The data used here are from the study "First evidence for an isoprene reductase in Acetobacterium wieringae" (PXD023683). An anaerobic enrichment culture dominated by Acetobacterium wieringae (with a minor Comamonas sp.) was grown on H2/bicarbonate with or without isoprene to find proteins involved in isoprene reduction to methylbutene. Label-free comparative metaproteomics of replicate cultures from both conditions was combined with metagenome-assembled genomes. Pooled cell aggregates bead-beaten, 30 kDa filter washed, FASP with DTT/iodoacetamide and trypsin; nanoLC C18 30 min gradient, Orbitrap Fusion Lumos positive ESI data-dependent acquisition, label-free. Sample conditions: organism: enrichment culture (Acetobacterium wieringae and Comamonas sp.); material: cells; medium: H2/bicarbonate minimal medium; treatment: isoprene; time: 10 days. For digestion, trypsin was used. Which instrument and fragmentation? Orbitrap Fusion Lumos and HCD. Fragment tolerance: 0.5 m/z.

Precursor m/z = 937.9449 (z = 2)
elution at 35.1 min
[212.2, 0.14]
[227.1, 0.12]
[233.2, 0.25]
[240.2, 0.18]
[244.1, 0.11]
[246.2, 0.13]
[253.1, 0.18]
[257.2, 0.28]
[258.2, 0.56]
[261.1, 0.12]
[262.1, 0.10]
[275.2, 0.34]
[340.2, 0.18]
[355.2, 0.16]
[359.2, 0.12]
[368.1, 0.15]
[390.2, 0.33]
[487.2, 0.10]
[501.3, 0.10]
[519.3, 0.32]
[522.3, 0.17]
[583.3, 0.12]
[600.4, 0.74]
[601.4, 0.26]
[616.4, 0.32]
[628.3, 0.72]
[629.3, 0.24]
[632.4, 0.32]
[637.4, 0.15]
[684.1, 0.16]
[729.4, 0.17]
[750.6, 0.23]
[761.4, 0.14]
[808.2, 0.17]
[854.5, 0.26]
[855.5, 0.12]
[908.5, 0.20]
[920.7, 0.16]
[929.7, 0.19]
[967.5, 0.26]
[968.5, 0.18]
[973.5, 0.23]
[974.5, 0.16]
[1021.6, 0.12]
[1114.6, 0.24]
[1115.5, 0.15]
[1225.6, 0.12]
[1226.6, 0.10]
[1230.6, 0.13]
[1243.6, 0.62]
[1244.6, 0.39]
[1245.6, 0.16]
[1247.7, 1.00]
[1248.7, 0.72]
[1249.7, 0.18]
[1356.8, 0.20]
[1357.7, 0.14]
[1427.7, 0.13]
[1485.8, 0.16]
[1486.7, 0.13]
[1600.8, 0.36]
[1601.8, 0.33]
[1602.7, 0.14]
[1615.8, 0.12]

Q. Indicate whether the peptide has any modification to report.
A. No modification to report.

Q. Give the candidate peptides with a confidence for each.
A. FIDDHPELFEIEDQK, 99%

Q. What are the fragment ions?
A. 233.2 = a2; 257.2 = y2-H2O; 258.2 = y2-NH3; 261.1 = b2; 275.2 = y2; 390.2 = y3; 501.3 = y4-H2O; 519.3 = y4; 600.4 = a5; 628.3 = b5; 629.3 = b5 M+1; 632.4 = y5; 750.6 = y12^2+; 761.4 = y6; 808.2 = y13^2+; 854.5 = b7; 855.5 = b7 M+1; 908.5 = y7; 967.5 = b8; 968.5 = b8 M+1; 1021.6 = y8; 1114.6 = b9; 1115.5 = b9 M+1; 1225.6 = b10-H2O; 1226.6 = b10-H2O M+1; 1230.6 = y10-NH3; 1243.6 = b10; 1244.6 = b10 M+1; 1247.7 = y10; 1248.7 = y10 M+1; 1356.8 = b11; 1357.7 = b11 M+1; 1485.8 = b12; 1486.7 = b12 M+1; 1600.8 = b13; 1601.8 = b13 M+1

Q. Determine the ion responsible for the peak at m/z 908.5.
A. It is y7 at m/z 908.5: the last 7 residues (FEIEDQK), charge 1+.

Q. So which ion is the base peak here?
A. Peak at m/z 1247.7, assigned y10: the last 10 residues (PELFEIEDQK), charge 1+.

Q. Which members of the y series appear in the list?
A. y2, y3, y4, y5, y6, y7, y8, y10, y12 and y13.

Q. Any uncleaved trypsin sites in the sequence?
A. None present.